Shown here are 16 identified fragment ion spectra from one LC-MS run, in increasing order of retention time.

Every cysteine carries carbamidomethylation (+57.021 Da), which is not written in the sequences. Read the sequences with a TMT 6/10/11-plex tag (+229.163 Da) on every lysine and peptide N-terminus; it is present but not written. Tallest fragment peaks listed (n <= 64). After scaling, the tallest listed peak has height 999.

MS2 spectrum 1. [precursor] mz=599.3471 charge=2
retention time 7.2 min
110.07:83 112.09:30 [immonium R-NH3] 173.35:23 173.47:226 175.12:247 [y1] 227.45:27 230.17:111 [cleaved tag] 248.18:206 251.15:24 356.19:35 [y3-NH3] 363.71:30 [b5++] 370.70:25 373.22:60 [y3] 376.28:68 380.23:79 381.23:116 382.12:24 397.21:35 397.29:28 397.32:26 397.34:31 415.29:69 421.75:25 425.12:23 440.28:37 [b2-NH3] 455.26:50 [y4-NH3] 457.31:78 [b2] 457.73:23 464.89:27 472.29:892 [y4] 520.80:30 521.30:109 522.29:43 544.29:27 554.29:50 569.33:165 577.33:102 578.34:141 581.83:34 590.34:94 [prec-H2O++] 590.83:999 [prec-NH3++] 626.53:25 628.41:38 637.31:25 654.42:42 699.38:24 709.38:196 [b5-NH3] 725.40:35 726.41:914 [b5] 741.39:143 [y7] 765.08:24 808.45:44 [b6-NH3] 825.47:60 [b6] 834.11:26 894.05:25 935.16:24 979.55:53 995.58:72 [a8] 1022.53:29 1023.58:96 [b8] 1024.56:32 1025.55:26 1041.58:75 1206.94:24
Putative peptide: ARPGDVPTR
Posterior probability: 90%

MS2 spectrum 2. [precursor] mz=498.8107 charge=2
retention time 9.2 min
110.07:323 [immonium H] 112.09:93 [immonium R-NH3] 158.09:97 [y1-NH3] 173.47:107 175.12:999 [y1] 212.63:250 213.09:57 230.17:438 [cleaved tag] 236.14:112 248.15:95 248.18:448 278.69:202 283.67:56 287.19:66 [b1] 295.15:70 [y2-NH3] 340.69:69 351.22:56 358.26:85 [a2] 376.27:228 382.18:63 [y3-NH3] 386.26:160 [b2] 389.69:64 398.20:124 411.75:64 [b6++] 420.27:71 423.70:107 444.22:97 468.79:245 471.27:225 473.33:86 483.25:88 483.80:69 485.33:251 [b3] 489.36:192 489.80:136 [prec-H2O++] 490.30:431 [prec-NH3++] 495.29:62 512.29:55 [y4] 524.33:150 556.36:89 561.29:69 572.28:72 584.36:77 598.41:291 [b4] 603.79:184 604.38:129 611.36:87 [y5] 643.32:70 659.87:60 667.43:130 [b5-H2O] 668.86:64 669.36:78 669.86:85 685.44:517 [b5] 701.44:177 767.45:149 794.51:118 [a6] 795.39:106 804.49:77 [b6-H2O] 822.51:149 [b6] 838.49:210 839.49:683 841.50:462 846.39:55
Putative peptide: GVVLSHR
Posterior probability: 99%

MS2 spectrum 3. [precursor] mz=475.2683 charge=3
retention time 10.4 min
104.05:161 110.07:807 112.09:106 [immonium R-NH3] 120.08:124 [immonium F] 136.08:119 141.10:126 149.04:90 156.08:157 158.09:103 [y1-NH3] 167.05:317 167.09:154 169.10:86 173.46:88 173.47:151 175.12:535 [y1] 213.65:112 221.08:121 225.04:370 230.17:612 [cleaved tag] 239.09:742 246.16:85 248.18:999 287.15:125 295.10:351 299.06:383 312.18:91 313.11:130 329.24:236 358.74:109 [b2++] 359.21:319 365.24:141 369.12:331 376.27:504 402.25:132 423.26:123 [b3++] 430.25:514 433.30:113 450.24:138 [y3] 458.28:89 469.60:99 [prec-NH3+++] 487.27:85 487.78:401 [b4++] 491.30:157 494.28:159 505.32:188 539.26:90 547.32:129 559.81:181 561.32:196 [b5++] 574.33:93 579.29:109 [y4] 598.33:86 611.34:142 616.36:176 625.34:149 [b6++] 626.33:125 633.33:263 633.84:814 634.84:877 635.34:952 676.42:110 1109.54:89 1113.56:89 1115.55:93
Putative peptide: KEEEFQR
Posterior probability: 90%

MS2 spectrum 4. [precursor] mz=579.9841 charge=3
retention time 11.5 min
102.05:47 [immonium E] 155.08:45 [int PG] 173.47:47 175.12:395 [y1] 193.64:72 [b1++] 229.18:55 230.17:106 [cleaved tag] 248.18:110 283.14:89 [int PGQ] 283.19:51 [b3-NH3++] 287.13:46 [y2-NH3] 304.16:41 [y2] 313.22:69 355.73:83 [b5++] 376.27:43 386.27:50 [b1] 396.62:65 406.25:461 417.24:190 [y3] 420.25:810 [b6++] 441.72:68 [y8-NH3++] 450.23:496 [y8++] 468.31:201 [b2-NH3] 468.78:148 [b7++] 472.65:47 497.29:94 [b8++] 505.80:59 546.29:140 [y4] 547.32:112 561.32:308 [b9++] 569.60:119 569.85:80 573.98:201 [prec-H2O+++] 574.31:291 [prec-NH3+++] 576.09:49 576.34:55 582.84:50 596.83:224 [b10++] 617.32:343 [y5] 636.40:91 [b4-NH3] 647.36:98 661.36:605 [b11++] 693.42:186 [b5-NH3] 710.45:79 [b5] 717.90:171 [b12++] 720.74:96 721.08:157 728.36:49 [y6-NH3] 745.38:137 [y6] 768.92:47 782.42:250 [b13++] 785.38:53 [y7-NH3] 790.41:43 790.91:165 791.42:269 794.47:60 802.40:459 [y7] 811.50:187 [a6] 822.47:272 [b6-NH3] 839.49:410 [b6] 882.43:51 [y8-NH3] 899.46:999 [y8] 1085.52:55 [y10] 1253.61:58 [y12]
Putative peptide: RVPAGEPGQAELER
Posterior probability: 99%

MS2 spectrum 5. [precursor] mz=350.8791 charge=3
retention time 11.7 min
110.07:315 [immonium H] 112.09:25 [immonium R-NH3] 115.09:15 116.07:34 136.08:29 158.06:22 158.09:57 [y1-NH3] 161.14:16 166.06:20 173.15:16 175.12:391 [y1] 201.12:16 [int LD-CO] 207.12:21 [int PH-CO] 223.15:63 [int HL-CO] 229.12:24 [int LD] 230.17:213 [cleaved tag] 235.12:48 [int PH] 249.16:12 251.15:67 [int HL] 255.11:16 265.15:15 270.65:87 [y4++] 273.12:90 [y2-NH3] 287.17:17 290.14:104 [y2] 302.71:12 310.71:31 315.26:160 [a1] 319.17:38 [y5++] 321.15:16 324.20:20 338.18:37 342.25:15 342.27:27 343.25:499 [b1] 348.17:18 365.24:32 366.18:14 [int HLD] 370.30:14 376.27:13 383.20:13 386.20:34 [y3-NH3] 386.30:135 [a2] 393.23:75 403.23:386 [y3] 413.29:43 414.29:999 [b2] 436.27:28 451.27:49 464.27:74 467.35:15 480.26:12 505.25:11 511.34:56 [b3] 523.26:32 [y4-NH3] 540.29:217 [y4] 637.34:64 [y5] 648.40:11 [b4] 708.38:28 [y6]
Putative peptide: LAPHLDR
Posterior probability: 99%

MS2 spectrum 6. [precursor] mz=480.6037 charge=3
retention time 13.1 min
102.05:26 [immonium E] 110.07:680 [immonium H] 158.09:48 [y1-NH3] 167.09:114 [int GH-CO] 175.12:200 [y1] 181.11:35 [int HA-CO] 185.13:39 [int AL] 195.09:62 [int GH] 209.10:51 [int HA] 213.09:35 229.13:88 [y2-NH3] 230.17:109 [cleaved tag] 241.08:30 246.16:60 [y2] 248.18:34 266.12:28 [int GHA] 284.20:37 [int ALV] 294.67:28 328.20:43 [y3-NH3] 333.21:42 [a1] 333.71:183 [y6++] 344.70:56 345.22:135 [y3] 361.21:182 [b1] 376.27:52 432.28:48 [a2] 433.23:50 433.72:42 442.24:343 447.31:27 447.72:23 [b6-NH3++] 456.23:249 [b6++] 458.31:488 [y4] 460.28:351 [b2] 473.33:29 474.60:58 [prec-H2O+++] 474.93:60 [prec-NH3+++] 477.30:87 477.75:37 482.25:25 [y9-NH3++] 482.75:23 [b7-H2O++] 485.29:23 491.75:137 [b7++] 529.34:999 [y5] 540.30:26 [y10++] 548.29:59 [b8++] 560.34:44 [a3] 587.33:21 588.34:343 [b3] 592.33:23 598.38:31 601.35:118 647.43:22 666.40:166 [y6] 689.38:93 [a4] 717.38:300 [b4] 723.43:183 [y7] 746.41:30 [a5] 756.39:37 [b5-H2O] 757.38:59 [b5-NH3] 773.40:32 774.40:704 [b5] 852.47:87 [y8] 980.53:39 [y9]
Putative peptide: MVQEGHALVAR
Posterior probability: 99%

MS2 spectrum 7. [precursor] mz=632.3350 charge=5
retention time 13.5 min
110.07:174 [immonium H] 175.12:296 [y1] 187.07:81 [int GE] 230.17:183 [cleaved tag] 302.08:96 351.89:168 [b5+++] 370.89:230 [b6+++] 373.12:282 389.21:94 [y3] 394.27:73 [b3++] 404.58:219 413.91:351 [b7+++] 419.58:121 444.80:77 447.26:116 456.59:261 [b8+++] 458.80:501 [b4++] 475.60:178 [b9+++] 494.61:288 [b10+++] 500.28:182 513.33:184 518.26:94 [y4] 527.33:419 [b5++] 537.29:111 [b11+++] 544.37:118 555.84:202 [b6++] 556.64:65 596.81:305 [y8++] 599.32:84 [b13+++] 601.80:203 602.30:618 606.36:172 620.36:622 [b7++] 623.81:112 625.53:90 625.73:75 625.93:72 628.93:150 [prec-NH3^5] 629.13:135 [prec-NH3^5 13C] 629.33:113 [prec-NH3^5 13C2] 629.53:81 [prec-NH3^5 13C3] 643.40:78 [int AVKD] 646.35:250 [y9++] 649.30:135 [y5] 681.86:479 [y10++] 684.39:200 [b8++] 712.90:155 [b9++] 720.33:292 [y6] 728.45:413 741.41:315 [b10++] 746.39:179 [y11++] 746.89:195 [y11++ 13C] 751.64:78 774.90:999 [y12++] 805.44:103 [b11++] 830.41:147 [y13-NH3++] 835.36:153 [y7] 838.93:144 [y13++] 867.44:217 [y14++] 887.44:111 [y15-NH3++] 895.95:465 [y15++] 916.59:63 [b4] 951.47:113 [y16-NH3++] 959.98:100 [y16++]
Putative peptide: TKVEHGEQGGQGEAVKDAMEVDR
Posterior probability: 99%

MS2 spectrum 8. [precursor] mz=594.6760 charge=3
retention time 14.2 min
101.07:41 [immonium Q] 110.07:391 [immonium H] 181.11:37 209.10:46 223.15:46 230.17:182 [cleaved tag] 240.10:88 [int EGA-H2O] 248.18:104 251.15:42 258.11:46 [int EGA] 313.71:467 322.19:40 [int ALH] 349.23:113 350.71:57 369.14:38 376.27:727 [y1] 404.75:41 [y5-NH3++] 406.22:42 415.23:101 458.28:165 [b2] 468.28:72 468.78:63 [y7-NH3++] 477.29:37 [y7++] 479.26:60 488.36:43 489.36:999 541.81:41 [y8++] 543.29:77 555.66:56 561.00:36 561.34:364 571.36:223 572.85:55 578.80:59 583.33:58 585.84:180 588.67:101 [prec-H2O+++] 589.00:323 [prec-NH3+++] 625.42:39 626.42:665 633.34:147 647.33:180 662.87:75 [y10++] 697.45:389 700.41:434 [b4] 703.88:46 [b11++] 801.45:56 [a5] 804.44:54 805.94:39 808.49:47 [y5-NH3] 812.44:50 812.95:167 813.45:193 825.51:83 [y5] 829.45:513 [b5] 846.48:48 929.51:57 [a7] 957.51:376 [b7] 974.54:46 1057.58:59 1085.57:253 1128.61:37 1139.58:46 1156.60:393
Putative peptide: LDELEGALHQAK
Posterior probability: 85%
Other contenders: LDLEEGALHQAK [5%]
The order of two neighbouring residues is in doubt.

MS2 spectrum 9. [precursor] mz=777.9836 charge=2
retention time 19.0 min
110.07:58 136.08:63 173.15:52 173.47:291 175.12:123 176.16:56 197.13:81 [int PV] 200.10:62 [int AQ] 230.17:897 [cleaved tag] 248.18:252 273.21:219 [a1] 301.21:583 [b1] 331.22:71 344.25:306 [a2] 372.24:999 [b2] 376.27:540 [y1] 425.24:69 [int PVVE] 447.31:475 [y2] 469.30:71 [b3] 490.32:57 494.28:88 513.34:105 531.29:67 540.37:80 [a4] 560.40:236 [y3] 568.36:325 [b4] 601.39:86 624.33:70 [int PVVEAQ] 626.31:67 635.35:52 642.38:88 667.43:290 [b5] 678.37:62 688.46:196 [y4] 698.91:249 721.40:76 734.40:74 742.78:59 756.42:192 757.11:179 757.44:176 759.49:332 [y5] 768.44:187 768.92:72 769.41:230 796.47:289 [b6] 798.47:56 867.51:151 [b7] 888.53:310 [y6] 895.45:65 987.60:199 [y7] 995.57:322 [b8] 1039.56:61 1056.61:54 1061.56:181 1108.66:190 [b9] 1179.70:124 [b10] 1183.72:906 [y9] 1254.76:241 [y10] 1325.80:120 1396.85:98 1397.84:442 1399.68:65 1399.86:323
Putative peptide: AAPVVEAQIAK
Posterior probability: 99%

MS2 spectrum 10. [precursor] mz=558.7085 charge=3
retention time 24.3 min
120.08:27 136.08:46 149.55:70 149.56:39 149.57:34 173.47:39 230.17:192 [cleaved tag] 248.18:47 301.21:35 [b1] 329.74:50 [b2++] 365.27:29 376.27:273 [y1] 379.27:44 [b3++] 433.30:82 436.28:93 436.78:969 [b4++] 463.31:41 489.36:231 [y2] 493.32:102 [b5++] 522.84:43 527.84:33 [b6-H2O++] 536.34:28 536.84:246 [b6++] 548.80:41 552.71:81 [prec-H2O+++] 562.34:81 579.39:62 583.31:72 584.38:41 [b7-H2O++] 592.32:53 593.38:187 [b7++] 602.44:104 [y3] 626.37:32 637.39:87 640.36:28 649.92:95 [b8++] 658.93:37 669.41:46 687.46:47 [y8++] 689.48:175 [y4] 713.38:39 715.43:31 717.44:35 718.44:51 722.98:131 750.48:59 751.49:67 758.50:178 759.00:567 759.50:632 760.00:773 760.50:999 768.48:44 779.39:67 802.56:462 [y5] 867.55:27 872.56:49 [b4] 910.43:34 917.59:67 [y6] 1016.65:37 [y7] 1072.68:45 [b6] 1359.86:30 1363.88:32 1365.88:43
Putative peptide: AKVDLSILK
Posterior probability: 99%

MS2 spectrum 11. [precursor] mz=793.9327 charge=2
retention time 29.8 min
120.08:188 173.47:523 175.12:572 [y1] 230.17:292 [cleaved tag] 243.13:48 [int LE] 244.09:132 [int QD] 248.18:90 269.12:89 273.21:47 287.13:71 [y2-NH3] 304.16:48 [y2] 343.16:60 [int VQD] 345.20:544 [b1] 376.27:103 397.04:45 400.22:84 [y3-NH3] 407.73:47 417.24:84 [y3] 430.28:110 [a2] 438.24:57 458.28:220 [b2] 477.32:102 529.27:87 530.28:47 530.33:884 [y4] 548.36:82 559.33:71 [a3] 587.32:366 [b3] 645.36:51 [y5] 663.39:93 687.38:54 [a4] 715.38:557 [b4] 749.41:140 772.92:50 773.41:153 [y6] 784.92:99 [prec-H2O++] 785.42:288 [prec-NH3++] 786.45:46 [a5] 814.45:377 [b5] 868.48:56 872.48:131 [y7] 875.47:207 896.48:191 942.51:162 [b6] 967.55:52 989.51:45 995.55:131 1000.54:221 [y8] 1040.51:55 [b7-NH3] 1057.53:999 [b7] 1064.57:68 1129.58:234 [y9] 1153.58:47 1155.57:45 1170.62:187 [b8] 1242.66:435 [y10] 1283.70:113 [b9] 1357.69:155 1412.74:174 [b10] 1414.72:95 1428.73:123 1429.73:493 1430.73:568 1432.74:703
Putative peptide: DLEQVQDLLER
Posterior probability: 99%

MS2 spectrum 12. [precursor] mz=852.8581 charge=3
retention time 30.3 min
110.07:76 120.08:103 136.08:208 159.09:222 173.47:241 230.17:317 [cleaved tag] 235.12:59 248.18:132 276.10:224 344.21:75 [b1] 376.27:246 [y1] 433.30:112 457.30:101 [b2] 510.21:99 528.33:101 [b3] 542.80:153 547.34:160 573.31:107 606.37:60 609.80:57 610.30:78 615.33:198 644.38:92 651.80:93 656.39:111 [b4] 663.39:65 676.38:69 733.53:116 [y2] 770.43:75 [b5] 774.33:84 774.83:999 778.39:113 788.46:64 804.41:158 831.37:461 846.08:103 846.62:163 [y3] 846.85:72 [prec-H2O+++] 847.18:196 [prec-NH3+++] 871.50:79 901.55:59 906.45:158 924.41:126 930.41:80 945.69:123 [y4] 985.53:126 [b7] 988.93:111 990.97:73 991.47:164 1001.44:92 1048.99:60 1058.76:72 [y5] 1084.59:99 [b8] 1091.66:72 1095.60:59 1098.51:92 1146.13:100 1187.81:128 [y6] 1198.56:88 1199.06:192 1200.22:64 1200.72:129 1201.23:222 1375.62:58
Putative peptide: NIAQNTNVATIELVLKK
Posterior probability: 99%
Likely interfering peptide: DSLVCPTEDEYLEMVGNK (3+, m/z 853.09): 547.34 (y3); 644.38 (b4); 804.41 (b5); 1375.62 (b10)

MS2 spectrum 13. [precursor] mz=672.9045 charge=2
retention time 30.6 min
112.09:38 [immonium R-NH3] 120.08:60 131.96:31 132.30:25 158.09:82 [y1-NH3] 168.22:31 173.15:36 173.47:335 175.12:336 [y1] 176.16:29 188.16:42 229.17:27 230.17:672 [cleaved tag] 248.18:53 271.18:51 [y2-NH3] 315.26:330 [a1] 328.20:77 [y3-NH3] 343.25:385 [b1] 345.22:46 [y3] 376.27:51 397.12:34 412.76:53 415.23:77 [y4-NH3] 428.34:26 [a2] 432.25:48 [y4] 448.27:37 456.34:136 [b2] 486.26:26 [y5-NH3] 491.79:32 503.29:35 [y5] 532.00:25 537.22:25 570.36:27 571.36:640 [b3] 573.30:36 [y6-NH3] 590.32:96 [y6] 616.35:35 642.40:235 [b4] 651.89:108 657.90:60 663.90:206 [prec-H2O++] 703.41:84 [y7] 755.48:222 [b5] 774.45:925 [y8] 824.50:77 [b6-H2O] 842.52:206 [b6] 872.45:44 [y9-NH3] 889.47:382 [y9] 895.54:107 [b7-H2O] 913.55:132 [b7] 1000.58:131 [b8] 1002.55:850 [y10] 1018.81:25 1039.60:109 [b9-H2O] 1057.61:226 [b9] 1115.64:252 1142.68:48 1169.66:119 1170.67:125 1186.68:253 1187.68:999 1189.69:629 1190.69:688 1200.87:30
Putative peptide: ILDALSASGLR
Posterior probability: 99%

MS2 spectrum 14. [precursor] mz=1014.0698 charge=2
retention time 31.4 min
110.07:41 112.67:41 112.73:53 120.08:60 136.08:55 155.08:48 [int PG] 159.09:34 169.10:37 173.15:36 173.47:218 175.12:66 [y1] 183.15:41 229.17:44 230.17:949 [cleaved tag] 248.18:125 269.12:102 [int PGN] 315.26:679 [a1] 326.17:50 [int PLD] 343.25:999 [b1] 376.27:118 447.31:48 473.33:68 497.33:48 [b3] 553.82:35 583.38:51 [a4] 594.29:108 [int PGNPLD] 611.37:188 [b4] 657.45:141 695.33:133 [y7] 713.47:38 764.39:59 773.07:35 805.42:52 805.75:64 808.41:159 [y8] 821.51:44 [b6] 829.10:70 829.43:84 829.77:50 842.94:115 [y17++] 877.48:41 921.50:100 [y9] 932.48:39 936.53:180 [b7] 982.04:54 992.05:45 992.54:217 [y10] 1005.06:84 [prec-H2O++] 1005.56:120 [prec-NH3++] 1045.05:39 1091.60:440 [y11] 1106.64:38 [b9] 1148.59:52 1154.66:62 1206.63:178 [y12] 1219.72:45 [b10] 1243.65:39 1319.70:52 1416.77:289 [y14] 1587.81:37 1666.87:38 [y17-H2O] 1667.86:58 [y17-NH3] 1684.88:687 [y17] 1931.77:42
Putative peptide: IPGNPLDVAILGTSSSTR
Posterior probability: 99%

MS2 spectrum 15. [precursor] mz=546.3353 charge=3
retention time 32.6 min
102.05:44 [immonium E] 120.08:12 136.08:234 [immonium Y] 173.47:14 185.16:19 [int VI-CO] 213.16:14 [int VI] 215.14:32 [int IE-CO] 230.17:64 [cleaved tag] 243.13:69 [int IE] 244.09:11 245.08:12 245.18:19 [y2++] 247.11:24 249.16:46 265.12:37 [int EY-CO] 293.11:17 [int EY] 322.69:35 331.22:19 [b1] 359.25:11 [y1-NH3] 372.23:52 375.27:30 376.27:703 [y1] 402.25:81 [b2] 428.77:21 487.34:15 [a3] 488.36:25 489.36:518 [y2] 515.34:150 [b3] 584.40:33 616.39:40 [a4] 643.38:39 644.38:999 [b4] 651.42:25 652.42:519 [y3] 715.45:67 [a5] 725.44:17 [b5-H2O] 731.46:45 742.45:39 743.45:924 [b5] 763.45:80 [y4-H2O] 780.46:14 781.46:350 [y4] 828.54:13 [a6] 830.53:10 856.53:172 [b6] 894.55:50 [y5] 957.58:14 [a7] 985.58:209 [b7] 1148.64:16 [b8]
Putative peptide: TAIEVIEYIK
Posterior probability: 99%

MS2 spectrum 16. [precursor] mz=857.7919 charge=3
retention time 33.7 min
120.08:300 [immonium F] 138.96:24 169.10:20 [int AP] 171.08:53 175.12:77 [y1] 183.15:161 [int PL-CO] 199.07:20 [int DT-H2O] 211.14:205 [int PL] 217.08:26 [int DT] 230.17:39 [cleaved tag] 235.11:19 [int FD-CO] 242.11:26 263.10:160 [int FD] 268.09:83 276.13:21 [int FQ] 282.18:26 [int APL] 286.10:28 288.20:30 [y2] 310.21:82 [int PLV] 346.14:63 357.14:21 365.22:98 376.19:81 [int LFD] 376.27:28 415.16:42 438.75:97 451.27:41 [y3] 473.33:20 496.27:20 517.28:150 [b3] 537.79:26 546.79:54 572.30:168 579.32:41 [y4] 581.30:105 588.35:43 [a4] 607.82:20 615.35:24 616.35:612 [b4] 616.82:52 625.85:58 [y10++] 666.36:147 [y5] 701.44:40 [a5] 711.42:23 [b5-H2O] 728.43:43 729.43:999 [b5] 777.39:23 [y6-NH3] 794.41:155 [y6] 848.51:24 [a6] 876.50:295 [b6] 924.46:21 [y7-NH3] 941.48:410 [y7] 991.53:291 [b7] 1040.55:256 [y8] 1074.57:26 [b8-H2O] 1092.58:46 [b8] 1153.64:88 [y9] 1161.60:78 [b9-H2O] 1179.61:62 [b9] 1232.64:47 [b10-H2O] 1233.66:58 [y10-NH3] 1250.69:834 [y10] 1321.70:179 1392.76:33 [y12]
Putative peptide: TGEVLFDTSAAPLVFQSQYLR
Posterior probability: 99%

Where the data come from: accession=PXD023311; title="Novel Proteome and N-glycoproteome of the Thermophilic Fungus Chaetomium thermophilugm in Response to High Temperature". Origin (species): Thermochaetoides thermophila. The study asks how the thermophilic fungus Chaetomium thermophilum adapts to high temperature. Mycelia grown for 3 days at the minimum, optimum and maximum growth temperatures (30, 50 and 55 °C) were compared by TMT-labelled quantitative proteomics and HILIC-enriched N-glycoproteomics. The sample: strain: CGMCC 3.17990; material: mycelium; medium: CCM medium; time: 3 days growth; temperature: 30, 50 and 55 °C mixed in one TMT set; fraction: 6. enzyme=trypsin. Setup: Q Exactive Plus, HCD.